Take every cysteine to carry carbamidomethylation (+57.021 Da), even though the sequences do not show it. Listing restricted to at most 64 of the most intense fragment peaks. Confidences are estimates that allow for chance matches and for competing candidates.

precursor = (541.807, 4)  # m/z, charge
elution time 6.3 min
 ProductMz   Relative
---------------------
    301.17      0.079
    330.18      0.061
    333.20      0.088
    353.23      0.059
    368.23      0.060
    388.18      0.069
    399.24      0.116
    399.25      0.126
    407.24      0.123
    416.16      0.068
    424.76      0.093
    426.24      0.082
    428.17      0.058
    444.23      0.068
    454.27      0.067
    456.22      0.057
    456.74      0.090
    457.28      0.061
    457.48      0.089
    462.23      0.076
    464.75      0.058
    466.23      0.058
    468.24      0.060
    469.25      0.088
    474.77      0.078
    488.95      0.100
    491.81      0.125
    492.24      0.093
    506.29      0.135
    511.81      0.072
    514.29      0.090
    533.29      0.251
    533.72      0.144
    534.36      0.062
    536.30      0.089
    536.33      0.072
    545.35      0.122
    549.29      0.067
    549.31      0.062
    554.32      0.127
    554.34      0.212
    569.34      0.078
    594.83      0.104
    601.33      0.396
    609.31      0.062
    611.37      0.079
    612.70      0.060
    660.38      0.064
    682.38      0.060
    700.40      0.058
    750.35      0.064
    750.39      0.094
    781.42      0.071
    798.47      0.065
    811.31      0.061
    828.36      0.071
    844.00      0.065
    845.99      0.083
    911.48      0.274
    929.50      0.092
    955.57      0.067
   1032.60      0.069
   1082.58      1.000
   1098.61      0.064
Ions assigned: none
Top hit: not identified

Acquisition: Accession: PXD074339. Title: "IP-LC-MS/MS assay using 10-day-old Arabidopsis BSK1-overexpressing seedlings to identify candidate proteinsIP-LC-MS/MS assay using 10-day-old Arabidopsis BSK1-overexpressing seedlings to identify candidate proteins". Species sampled: Arabidopsis thaliana. Sample conditions: material: seedlings; time: 10 days; extract: anti-GFP immunoprecipitation. The peptides result from digestion with trypsin. The measurements used timsTOF Pro as the mass spectrometer and CID for fragmentation.